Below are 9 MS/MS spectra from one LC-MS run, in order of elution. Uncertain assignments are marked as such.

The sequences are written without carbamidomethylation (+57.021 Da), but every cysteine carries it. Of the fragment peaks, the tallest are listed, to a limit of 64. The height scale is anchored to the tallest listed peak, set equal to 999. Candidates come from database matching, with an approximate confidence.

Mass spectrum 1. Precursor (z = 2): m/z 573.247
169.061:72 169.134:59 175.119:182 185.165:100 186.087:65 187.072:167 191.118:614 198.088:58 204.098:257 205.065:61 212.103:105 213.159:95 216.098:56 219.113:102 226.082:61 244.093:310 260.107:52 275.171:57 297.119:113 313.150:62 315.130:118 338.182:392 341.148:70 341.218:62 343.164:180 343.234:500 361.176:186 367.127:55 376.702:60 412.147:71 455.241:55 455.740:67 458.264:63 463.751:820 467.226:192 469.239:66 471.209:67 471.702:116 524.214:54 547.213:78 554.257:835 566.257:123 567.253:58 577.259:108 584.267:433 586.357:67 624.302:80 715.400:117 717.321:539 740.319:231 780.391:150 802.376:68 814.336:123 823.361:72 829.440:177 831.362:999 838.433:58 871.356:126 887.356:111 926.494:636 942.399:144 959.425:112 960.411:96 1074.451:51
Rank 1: AN[Deamidated]QNYSEYR (95%)
Calculated mass: 1144.4785 Da | Protein's organism: Aquifex aeolicus | Measured neutral mass: 1144.479 Da | Order not fixed by the main ion series: none
Fragment annotation: 169.061 is b2-H2O, 175.119 is y1, 187.072 is b2, 297.119 is b3-H2O, 315.130 is b3, 338.182 is y2, 412.147 is b4-NH3, 467.226 is y3, 471.209 is y7-H2O++, 471.702 is y7-NH3++, 554.257 is y4, 717.321 is y5, 814.336 is y6-NH3, 831.362 is y6, 942.399 is y7-NH3, 959.425 is y7, 1074.451 is y8

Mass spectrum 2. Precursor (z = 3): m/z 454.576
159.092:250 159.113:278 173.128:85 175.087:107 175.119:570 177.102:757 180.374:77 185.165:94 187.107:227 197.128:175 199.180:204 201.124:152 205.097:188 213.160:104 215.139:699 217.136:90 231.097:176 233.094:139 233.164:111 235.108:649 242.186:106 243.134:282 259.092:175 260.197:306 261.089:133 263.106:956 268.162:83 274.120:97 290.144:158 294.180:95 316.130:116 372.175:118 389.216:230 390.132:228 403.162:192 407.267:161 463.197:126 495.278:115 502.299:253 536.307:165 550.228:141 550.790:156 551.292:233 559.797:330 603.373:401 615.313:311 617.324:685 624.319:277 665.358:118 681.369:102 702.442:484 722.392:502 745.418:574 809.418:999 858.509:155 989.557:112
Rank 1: LEEMIKDIVDR via the M+1 peak (99%)
Calculated mass: 1359.7068 Da | Protein's organism: Aquifex aeolicus | Measured neutral mass: 1360.706 Da (M+1 peak) | Order not fixed by the main ion series: none
Fragment annotation: 175.119 is y1, 215.139 is a2, 243.134 is b2, 290.144 is y2, 372.175 is b3, 389.216 is y3, 390.132 is int. EEM, 495.278 is y8++, 502.299 is y4, 550.790 is y9-H2O++, 551.292 is y9-NH3++, 559.797 is y9++, 615.313 is y10-H2O++, 617.324 is y5, 624.319 is y10++, 745.418 is y6, 858.509 is y7, 989.557 is y8

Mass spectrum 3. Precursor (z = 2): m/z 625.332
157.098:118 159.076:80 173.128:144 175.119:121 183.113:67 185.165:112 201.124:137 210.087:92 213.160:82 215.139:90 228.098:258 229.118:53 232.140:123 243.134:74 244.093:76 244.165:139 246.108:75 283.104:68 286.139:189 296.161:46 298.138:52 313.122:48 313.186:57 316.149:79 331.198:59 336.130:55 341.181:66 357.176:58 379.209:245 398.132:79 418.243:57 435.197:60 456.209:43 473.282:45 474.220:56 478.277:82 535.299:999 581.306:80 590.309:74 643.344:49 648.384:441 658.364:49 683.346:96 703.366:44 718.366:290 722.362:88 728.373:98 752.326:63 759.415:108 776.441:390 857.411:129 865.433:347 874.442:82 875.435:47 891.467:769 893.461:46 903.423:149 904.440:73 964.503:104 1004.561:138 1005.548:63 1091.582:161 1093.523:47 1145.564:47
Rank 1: ASSLDQIGVFGR (99%)
Calculated mass: 1248.6463 Da | Protein's organism: Aquifex aeolicus | Measured neutral mass: 1248.649 Da | Termini: one end was not made by the enzyme | Order not fixed by the main ion series: A1-S2
Fragment annotation: 157.098 is int. GV, 159.076 is b2, 173.128 is int. SL-CO, 175.119 is y1, 183.113 is int. SL-H2O, 201.124 is int. SL, 228.098 is b3-H2O, 229.118 is int. LD, 232.140 is y2, 244.093 is int. DQ, 246.108 is b3, 298.138 is int. SLD-H2O, 316.149 is int. SLD, 341.181 is b4-H2O, 357.176 is int. LDQ, 379.209 is y3, 456.209 is b5-H2O, 474.220 is b5, 478.277 is y4, 535.299 is y5, 648.384 is y6, 759.415 is y7-NH3, 776.441 is y7, 874.442 is y8-NH3, 891.467 is y8, 1004.561 is y9, 1091.582 is y10

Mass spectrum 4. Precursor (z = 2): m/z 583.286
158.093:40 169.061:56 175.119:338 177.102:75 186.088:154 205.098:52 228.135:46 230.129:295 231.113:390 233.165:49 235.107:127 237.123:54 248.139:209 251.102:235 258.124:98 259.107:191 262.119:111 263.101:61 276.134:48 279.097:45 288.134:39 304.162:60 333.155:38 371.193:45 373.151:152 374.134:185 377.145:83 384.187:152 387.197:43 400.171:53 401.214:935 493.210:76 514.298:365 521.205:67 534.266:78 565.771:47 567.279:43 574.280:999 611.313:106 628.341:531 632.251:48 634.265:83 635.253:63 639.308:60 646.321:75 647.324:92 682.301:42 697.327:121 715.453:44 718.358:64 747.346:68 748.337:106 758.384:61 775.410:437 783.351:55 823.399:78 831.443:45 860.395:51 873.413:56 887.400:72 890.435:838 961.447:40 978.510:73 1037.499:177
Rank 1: QFDFNLPER (99%)
Calculated mass: 1164.5564 Da | Protein's organism: Aquifex aeolicus | Measured neutral mass: 1164.557 Da | Termini: one end was not made by the enzyme | Order not fixed by the main ion series: none
Fragment annotation: 158.093 is y1-NH3, 175.119 is y1, 228.135 is int. NL, 235.107 is int. FD-CO, 248.139 is a2, 258.124 is b2-H2O, 259.107 is b2-NH3, 262.119 is int. FN, 263.101 is int. FD, 276.134 is b2, 304.162 is y2, 373.151 is b3-H2O, 374.134 is b3-NH3, 377.145 is int. DFN, 384.187 is y3-NH3, 401.214 is y3, 514.298 is y4, 521.205 is b4-NH3, 574.280 is parent-H2O++, 611.313 is y5-NH3, 628.341 is y5, 634.265 is b5-H2O, 747.346 is b6-H2O, 748.337 is b6-NH3, 758.384 is y6-NH3, 775.410 is y6, 873.413 is y7-NH3, 890.435 is y7, 1037.499 is y8

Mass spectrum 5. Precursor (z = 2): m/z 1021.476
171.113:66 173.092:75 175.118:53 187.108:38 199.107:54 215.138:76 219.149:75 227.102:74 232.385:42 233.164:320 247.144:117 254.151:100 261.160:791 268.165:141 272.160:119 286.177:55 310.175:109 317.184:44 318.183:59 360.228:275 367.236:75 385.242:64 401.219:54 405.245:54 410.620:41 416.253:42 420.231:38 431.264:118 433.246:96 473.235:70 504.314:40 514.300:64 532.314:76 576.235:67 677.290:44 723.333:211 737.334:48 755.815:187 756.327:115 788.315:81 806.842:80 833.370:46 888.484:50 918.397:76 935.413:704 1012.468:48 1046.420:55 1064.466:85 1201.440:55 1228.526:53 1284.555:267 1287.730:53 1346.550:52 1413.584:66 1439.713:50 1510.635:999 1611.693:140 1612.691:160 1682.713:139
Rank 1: LFVATPEGYEPN[Deamidated]SYYYK (95%)
Calculated mass: 2040.9357 Da | Protein's organism: Aquifex aeolicus | Measured neutral mass: 2040.937 Da | Order not fixed by the main ion series: L1-F2, G8-Y9, P11-N12, S13-Y14, Y16-K17
Fragment annotation: 171.113 is int. VA, 173.092 is int. AT, 199.107 is int. TP, 219.149 is int. FV-CO, 227.102 is int. PE, 233.164 is a2, 247.144 is int. FV, 254.151 is int. VAT-H2O, 261.160 is b2, 272.160 is int. VAT, 310.175 is y2, 318.183 is int. FVA, 360.228 is b3, 431.264 is b4, 473.235 is y3, 504.314 is a5, 514.300 is b5-H2O, 532.314 is b5, 723.333 is y5, 755.815 is y12++, 918.397 is y7-NH3, 935.413 is y7, 1012.468 is parent-H2O++, 1064.466 is y8, 1284.555 is y10, 1413.584 is y11, 1510.635 is y12, 1611.693 is y13, 1612.691 is y13 M+1, 1682.713 is y14

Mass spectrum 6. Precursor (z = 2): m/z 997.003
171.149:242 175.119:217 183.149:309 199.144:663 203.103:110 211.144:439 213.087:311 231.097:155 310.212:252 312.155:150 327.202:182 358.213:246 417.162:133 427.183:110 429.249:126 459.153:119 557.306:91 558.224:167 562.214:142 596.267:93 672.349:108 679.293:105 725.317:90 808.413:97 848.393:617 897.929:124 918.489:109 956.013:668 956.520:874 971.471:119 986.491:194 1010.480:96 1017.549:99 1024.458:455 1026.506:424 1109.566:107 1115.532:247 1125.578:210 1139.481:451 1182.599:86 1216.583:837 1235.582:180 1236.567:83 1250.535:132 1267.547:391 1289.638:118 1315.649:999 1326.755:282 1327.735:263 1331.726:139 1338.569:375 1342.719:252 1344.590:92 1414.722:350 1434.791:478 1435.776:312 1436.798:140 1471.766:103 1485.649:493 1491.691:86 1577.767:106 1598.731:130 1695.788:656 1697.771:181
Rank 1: VVVPIFAQN[Deamidated]GIEEEYER (99%)
Calculated mass: 1991.9840 Da | Protein's organism: Aquifex aeolicus | Measured neutral mass: 1991.991 Da | Order not fixed by the main ion series: G10-E12, E14-E16
Fragment annotation: 171.149 is a2, 175.119 is y1, 199.144 is b2, 310.212 is int. VPI, 358.213 is int. PIF, 429.249 is int. PIFA, 557.306 is int. PIFAQ, 596.267 is y4, 725.317 is y5, 848.393 is y14++, 897.929 is y15++, 1024.458 is y8, 1139.481 is y9, 1267.547 is y10, 1338.569 is y11, 1485.649 is y12, 1598.731 is y13, 1695.788 is y14

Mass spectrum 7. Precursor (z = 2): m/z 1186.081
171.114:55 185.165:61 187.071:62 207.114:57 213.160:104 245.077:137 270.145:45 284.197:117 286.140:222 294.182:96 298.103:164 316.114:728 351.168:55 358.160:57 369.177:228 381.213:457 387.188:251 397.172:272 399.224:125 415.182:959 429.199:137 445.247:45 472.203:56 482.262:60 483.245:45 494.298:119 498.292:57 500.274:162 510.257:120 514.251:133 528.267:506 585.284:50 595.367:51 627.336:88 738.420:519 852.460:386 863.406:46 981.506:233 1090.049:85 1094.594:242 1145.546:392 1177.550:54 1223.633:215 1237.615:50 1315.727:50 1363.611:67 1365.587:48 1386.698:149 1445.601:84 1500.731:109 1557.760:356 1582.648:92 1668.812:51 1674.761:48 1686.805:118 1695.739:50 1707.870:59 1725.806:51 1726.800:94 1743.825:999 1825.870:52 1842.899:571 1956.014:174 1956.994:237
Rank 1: EDAVIVGEGNYELENPFISFK via the M+1 peak (99%)
Calculated mass: 2369.1427 Da | Protein's organism: Aquifex aeolicus | Measured neutral mass: 2370.147 Da (M+1 peak) | Order not fixed by the main ion series: E1-D2, P16-F17, F20-K21
Fragment annotation: 171.114 is int. AV, 185.165 is int. VI-CO, 187.071 is int. DA, 213.160 is int. VI, 245.077 is b2, 284.197 is int. AVI, 286.140 is int. DAV, 294.182 is y2, 298.103 is b3-H2O, 316.114 is b3, 381.213 is y3, 387.188 is a4, 397.172 is b4-H2O, 399.224 is int. DAVI, 415.182 is b4, 445.247 is int. PFIS, 494.298 is y4, 500.274 is a5, 510.257 is b5-H2O, 528.267 is b5, 627.336 is b6, 738.420 is y6, 852.460 is y7, 863.406 is y15-H2O++, 981.506 is y8, 1094.594 is y9, 1223.633 is y10, 1386.698 is y11, 1500.731 is y12, 1557.760 is y13, 1686.805 is y14, 1725.806 is y15-H2O, 1726.800 is y15-NH3, 1743.825 is y15, 1825.870 is y16-NH3, 1842.899 is y16

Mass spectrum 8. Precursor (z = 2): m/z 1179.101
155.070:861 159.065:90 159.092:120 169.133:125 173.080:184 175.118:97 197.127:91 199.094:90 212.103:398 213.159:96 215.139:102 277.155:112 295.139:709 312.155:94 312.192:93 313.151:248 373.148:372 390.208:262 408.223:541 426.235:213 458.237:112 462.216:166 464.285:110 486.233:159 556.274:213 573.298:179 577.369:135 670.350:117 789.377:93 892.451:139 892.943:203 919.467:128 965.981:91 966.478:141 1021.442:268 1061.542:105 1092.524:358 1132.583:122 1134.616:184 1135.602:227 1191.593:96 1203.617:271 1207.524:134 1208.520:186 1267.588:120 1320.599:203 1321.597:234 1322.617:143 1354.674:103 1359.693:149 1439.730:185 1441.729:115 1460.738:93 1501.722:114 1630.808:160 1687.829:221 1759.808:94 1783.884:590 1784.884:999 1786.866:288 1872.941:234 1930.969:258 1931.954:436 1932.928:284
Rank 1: NPTIFPGPLVLWGWNADAMEK via the M+1 peak (90%)
Calculated mass: 2355.1722 Da | Protein's organism: Aquifex aeolicus | Measured neutral mass: 2356.187 Da (M+1 peak) | Order not fixed by the main ion series: N1-P2, G7-V10, G13-K21
Fragment annotation: 159.092 is imm W, 212.103 is b2, 295.139 is b3-H2O, 312.192 is int. PTI, 313.151 is b3, 408.223 is b4-H2O, 426.235 is b4, 464.285 is int. PGPLV, 556.274 is b5-NH3, 573.298 is b5, 577.369 is int. PGPLVL, 670.350 is b6, 892.451 is y16++, 965.981 is y17++, 966.478 is y17++ M+1, 1021.442 is y9, 1207.524 is y10, 1208.520 is y10 M+1, 1320.599 is y11, 1321.597 is y11 M+1, 1783.884 is y16, 1784.884 is y16 M+1, 1930.969 is y17, 1931.954 is b18-H2O

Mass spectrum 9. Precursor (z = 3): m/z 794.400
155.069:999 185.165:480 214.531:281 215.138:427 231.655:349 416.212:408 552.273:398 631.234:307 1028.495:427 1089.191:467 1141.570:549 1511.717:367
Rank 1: DGVPHFLDFLPGVEDVINPDGK via the M+1 peak (60%)
Measured neutral mass: 2380.178 Da (M+1 peak)
Fragment annotation: 416.212 is y4, 1028.495 is b9, 1141.570 is b10

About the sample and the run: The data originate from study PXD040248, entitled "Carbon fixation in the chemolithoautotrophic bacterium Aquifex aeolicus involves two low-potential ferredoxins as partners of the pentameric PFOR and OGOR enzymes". Biological source: Aquifex aeolicus. Conditions of this sample: strain: VF5; material: cells; medium: SME mineral medium with thiosulfate under H2/CO2; time: late exponential phase; extract: total protein extract (5% SDS), S-Trap digestion. The proteins had been digested by trypsin. The fragmentation method was HCD, and the measurements were made on Q Exactive.